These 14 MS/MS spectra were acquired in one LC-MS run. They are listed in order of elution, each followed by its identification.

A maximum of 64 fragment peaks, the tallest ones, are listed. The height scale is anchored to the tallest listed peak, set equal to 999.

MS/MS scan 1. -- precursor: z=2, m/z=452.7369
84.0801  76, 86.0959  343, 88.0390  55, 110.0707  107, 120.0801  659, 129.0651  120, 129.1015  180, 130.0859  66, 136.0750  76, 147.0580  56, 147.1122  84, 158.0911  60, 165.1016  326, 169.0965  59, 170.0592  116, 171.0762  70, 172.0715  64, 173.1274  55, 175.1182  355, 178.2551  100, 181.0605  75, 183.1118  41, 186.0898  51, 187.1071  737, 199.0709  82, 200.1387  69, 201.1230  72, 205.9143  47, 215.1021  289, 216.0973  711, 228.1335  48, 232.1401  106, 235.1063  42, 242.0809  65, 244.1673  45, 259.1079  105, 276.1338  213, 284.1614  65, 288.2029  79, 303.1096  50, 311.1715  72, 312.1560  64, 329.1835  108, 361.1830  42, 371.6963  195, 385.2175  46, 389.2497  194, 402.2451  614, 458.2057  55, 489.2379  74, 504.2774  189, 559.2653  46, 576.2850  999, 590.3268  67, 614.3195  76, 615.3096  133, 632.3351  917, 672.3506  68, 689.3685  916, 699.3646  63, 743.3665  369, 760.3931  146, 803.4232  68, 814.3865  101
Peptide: TNLC[+71.0371]GAVR
Match confidence: 0.90
Interpreted peaks:
mz,ion
86.0959,L/I immonium
158.0911,y1-NH3
175.1182,y1
199.0709,b2-NH3
216.0973,b2
228.1335,internal GAV
303.1096,internal C[+71.0371]GA
311.1715,b3-H2O
312.1560,b3-NH3
329.1835,b3
385.2175,y4-NH3
402.2451,y4
559.2653,y5-NH3
576.2850,y5
672.3506,y6-NH3
689.3685,y6
803.4232,y7

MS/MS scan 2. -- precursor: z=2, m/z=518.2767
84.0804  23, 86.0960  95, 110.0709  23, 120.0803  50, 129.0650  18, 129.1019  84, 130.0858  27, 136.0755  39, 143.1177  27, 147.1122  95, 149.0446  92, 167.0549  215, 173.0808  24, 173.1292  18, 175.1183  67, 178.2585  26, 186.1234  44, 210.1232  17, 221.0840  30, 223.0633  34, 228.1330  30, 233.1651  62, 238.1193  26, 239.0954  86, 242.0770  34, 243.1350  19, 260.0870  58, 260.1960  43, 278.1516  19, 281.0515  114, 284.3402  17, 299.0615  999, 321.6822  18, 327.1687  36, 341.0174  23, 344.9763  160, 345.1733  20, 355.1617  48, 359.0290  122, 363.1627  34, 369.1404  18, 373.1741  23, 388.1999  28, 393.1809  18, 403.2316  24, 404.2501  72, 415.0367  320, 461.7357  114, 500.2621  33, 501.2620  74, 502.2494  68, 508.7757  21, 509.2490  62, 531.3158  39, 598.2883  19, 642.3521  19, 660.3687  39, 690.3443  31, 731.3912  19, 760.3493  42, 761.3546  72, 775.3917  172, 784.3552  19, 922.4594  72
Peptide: IFDEKVER
Match confidence: 0.99
Chemical formula: C46H74N12O15
Theoretical neutral mass: 1034.5397 Da
Interpreted peaks:
mz,ion
84.0804,K-NH3 immonium
86.0960,L/I immonium
120.0803,F immonium
175.1183,y1
233.1651,a2
321.6822,y5-H2O^2
388.1999,y6^2
403.2316,y3
461.7357,y7^2
531.3158,y4
642.3521,y5-H2O
660.3687,y5
775.3917,y6
922.4594,y7

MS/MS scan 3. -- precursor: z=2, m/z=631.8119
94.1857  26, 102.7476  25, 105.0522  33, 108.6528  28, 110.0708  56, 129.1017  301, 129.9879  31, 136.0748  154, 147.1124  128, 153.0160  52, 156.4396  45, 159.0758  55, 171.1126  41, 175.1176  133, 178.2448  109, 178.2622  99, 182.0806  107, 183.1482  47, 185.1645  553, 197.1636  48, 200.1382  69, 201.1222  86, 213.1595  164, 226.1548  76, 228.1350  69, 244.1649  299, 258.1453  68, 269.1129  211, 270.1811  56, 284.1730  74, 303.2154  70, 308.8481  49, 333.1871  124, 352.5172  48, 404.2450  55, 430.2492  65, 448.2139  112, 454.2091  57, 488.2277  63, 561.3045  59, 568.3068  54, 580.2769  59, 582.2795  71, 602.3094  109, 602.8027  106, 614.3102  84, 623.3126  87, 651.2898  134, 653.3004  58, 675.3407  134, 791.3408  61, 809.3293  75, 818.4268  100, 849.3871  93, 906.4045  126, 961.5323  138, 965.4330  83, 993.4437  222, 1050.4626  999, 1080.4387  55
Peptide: VIGSGC[+71.0371]NLDSAR
Match confidence: 0.90
Interpreted peaks:
mz,ion
159.0758,internal SA
171.1126,internal IG
175.1176,y1
185.1645,a2
200.1382,internal NL-CO
213.1595,b2
228.1350,internal NL
258.1453,internal IGS
270.1811,b3
333.1871,y3
448.2139,y4
582.2795,y11^2
675.3407,y6
849.3871,y7
906.4045,y8
993.4437,y9
1050.4626,y10

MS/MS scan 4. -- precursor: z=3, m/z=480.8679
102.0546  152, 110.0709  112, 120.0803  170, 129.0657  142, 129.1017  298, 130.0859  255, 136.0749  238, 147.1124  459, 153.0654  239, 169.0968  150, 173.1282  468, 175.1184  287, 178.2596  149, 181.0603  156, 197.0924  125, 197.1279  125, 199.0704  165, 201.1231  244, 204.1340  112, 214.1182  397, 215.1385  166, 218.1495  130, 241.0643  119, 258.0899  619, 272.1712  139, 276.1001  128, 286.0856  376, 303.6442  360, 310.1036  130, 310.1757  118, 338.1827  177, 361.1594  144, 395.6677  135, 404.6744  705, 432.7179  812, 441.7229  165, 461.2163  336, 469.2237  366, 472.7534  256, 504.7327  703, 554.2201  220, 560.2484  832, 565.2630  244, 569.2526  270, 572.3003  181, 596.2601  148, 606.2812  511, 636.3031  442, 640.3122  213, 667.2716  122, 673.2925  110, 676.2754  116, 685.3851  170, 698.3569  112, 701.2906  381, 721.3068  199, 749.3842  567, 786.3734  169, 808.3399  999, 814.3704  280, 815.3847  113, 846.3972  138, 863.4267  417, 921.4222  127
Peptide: EC[+71.0371]ESISDHMYR
Match confidence: 0.90
Interpreted peaks:
mz,ion
102.0546,a1
110.0709,H immonium
136.0749,Y immonium
173.1282,internal SI-CO
175.1184,y1
201.1231,internal SI
276.1001,a2
286.0856,b2-H2O
303.6442,y4^2
338.1827,y2
361.1594,y5^2
395.6677,y6-H2O^2
404.6744,y6^2
461.2163,y7^2
469.2237,y3
504.7327,y8^2
560.2484,y9-H2O^2
569.2526,y9^2
606.2812,y4
721.3068,y5
808.3399,y6
921.4222,y7

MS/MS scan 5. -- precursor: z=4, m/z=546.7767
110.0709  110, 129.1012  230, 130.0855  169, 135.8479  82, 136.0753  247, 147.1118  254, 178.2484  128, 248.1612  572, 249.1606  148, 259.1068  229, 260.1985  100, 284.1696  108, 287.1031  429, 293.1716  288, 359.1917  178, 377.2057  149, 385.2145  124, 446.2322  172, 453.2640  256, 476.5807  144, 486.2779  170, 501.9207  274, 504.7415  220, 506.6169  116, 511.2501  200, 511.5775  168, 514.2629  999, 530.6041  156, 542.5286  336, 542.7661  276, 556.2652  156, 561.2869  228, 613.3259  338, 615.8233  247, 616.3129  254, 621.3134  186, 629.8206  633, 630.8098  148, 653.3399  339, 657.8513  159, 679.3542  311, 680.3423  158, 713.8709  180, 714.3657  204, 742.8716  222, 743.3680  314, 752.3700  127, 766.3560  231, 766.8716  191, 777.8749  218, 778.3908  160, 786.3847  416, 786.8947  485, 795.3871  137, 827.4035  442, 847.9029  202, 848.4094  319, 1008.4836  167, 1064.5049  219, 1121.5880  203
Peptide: LRDEVSGNHLHVC[+71.0371]YIETK
Match confidence: 0.90
Interpreted peaks:
mz,ion
110.0709,H immonium
129.1012,y1-H2O
130.0855,y1-NH3
136.0753,Y immonium
147.1118,y1
248.1612,y2
359.1917,y3-H2O
377.2057,y3
385.2145,b3
476.5807,y11^3
504.7415,b9^2
511.2501,b13^3
514.2629,b4
542.5286,precursor-NH3^4
561.2869,b10^2
613.3259,b5
621.3134,b11-NH3^2
629.8206,b11^2
653.3399,y5
679.3542,b12^2
714.3657,y11^2
742.8716,y12^2
743.3680,y12^2 M+1
777.8749,y13-NH3^2
786.3847,y13^2
827.4035,y6
847.9029,b14^2
848.4094,b14^2 M+1
1008.4836,b9
1121.5880,b10

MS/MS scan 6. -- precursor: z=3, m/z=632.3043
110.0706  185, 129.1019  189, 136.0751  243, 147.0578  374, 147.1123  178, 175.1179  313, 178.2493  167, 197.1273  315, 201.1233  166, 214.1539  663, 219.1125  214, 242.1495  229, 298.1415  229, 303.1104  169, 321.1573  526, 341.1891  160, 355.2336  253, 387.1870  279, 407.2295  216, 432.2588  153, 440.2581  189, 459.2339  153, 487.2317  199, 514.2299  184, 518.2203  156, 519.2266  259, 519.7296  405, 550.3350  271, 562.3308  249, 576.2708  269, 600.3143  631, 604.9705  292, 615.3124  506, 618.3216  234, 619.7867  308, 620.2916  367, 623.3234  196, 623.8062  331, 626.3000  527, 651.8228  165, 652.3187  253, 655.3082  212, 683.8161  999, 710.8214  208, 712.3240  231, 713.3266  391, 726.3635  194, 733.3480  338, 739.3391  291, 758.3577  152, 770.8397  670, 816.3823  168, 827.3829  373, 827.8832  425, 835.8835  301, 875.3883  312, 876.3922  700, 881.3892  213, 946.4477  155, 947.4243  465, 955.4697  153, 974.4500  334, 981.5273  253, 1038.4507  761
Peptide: QLLC[+71.0371]GASIGTM[+15.9949]DADKER
Match confidence: 0.90
Interpreted peaks:
mz,ion
175.1179,y1
214.1539,a2
242.1495,b2
303.1104,internal C[+71.0371]GA
355.2336,b3
432.2588,y3
514.2299,y14^3
519.7296,y9^2
576.2708,y10^2
600.3143,y5-H2O
618.3216,y5
619.7867,y11^2
620.2916,y11^2 M+1
626.3000,precursor-H2O^3
655.3082,y12^2
683.8161,y13^2
726.3635,b7-H2O
733.3480,y6
770.8397,y14^2
816.3823,y7-CH4SO
827.3829,y15^2
827.8832,y15^2 M+1
974.4500,y9-CH4SO
1038.4507,y9

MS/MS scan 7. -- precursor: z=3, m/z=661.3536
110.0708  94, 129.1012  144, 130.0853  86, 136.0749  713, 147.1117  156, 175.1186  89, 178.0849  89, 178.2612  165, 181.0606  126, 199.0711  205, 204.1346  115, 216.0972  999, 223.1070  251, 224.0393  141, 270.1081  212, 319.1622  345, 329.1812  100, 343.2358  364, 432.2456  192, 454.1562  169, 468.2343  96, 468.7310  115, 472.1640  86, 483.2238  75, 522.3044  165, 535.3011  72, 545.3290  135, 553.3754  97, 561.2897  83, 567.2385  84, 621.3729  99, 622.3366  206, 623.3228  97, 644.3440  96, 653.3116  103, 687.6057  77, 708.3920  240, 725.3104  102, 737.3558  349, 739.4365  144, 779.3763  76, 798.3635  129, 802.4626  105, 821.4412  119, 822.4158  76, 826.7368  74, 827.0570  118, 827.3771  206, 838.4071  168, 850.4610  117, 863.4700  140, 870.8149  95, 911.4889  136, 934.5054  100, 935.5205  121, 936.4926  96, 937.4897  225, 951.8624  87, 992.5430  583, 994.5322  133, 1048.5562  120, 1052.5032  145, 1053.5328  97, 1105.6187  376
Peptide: SNIGHTDIPIANQVFISR
Match confidence: 0.90
Chemical formula: C87H140N26O27
Theoretical neutral mass: 1981.0381 Da
Interpreted peaks:
mz,ion
110.0708,H immonium
175.1186,y1
432.2456,y7^2
468.2343,b9^2
522.3044,y4
621.3729,y5
725.3104,b7
838.4071,b8
863.4700,y7
934.5054,y8
1048.5562,b10

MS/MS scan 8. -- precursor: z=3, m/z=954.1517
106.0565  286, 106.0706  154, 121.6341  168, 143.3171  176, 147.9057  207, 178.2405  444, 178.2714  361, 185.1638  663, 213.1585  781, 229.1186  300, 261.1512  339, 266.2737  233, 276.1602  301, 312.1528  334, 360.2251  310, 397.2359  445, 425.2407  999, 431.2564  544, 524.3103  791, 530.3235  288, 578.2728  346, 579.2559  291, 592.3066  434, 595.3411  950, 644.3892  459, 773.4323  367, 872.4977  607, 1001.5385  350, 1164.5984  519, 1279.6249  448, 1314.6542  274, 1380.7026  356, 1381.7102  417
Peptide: IVVM(ox)GNTHTVNANLTDYEVEGVLVEK
Match confidence: 0.90
Chemical formula: C124H202N32O43S
Theoretical neutral mass: 2859.4324 Da
Interpreted peaks:
mz,ion
185.1638,a2
213.1585,b2
644.3892,y6
773.4323,y7
872.4977,y8
1001.5385,y9
1164.5984,y10
1279.6249,y11

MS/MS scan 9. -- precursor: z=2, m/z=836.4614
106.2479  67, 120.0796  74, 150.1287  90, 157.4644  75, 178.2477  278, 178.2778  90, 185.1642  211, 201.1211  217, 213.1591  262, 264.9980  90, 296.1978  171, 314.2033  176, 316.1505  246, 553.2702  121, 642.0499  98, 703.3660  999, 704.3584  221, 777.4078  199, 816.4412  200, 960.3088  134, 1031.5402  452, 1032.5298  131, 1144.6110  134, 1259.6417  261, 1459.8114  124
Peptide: LVTVDISQIPTSVDGK
Match confidence: 0.90
Chemical formula: C73H126N18O26
Theoretical neutral mass: 1670.9091 Da
Interpreted peaks:
mz,ion
185.1642,a2
201.1211,internal VT
213.1591,b2
296.1978,b3-H2O
314.2033,b3
316.1505,internal TVD
703.3660,y7
816.4412,y8
1031.5402,y10
1144.6110,y11
1259.6417,y12

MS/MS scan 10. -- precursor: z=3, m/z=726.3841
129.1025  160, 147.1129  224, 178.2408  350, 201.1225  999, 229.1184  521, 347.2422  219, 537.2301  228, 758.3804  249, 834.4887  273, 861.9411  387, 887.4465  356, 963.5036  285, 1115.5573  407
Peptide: DISNTKVELDVENLM(ox)IVTK
Match confidence: 0.90
Chemical formula: C93H161N23O34S
Theoretical neutral mass: 2176.1297 Da
Interpreted peaks:
mz,ion
129.1025,y1-H2O
147.1129,y1
201.1225,a2
229.1184,b2
887.4465,b8
1115.5573,b10

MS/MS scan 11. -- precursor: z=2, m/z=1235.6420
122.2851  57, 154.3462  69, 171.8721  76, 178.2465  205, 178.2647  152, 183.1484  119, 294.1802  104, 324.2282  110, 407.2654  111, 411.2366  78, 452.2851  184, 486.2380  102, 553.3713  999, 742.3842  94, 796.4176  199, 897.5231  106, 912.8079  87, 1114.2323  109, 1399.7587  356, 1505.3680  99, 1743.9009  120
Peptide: C[+71.0371]TPLLQSEQPEYIAC[+71.0371]VPPVIK
Match confidence: 0.90
Interpreted peaks:
mz,ion
294.1802,internal VPP
324.2282,internal PLL
407.2654,internal PPVI
452.2851,internal PLLQ
486.2380,b4
553.3713,y5
897.5231,y8
1399.7587,y12
1743.9009,y15

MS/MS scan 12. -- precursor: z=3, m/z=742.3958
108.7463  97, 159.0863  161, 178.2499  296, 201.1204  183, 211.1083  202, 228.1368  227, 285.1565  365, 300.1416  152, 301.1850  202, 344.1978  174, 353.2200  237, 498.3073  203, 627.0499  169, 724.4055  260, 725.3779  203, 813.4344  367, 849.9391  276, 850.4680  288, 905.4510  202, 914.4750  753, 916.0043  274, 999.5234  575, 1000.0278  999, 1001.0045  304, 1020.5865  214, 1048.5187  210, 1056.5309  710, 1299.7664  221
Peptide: INGIEVRPYEQIWEHLTK
Match confidence: 0.90
Chemical formula: C102H157N27O29
Theoretical neutral mass: 2224.1641 Da
Interpreted peaks:
mz,ion
211.1083,b2-NH3
228.1368,b2
285.1565,b3
498.3073,y4
813.4344,y6
849.9391,y13^2
905.4510,y14-H2O^2
914.4750,y14^2
999.5234,y16^2
1000.0278,y16^2 M+1
1056.5309,y17^2

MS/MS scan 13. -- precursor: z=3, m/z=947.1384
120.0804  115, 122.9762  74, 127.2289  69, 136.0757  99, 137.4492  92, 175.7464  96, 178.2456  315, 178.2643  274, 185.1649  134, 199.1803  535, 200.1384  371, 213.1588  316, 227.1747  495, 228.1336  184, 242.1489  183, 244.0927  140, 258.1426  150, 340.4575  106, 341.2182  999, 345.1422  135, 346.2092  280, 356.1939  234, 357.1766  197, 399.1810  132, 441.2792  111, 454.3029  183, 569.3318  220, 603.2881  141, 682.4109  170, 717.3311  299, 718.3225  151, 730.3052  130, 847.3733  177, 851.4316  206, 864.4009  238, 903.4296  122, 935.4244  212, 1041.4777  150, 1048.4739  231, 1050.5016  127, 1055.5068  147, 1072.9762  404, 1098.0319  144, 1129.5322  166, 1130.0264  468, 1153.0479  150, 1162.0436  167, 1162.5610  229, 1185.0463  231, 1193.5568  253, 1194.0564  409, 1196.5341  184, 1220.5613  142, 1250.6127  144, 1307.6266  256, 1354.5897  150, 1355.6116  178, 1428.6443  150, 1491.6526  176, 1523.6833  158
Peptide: LLNIQIFETIYHASM[+15.9949]EASC[+71.0371]ELAQK
Match confidence: 0.90
Interpreted peaks:
mz,ion
120.0804,F immonium
136.0757,Y immonium
199.1803,a2
227.1747,b2
258.1426,y2-NH3
341.2182,b3
346.2092,y3
356.1939,internal NIQ
441.2792,y4-H2O
454.3029,b4
903.4296,y8-NH3
1072.9762,y18^2
1129.5322,y19^2
1185.0463,y20-NH3^2
1193.5568,y20^2
1194.0564,y20^2 M+1
1196.5341,y10
1354.5897,y12
1491.6526,y13

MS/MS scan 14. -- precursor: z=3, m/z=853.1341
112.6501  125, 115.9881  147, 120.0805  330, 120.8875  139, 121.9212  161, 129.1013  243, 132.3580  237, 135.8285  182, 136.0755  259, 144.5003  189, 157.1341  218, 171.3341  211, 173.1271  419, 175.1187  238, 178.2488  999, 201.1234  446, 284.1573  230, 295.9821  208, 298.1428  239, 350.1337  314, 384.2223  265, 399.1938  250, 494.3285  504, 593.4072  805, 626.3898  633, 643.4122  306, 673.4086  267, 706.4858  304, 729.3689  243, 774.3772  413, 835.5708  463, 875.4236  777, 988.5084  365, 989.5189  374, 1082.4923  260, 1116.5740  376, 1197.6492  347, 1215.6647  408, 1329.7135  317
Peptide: KLFLPSVDLDSILQLTENELNR
Match confidence: 0.90
Chemical formula: C114H189N29O37
Theoretical neutral mass: 2556.3799 Da
Interpreted peaks:
mz,ion
120.0805,F immonium
175.1187,y1
774.3772,y6
875.4236,y7
988.5084,y8
989.5189,y8 M+1
1116.5740,y9
1197.6492,b11-H2O
1215.6647,b11

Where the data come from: Conditions of this sample: organism: Saccharomyces cerevisiae. For digestion, trypsin was used. For these spectra the fragmentation method was HCD.